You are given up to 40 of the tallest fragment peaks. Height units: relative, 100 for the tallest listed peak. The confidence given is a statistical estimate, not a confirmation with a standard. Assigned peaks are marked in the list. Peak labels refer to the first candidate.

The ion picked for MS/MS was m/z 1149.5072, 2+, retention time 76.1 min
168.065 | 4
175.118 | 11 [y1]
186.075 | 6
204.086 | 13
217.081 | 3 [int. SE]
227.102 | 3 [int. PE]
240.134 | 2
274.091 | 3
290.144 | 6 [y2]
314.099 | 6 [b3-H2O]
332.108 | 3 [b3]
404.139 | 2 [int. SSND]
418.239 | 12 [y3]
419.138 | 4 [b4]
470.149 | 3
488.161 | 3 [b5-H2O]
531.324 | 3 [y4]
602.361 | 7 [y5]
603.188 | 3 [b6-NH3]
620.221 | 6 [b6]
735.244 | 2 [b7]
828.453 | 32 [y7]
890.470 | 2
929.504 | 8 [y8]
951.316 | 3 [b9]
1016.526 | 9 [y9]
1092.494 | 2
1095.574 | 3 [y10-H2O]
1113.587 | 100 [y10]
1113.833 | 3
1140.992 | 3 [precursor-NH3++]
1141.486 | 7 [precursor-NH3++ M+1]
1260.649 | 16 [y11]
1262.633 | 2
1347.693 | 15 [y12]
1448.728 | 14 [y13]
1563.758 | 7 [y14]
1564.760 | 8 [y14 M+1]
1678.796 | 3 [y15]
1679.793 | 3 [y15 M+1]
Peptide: DSESSNDDTSFPSTPEAIKDR (99%)
Theoretical neutral mass: 2296.9931 Da
Precursor error: +2.9 ppm
Explained intensity: 88%
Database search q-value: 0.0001
Neutral mass: 2297.000 Da
Order not shown by the fragments: D1-E3, S5-N6, P15-E16

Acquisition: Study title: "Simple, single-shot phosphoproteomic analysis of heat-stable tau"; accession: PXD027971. The study covers Macaca mulatta and Rattus norvegicus. Sample details: material: dorsolateral prefrontal cortex; time: 7 years of age; age group: young; extract: heat-stable fraction, TiO2 phosphopeptide enrichment. The proteins had been digested by trypsin. Instrument used: Q Exactive.